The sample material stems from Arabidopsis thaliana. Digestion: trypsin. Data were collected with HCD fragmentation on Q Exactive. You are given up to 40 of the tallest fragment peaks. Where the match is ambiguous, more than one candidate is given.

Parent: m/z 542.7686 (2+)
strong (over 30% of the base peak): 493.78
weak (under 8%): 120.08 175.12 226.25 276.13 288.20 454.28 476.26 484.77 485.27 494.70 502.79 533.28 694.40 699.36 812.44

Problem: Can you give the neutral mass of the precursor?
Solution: 1083.523 Da, obtained as 2 × (m/z − 1.00728).

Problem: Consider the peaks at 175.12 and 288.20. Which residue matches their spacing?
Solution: Subtraction gives 113.08, which matches the residue mass of leucine or isoleucine (L/I) (113.08).

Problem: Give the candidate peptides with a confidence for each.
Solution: FQTRPS[Phospho]IR (almost certain, 98%)

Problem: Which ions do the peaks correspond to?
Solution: 493.78 precursor-H3PO4^2+, 288.20 y2, 175.12 y1, 699.36 b6-H3PO4, 120.08 F immonium, 454.28 y4-H3PO4, 533.28 b4, 812.44 b7-H3PO4, 276.13 b2

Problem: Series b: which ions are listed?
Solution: b2 and b4.

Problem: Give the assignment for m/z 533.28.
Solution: m/z 533.28, ion b4, the first 4 residues (FQTR), charge 1+.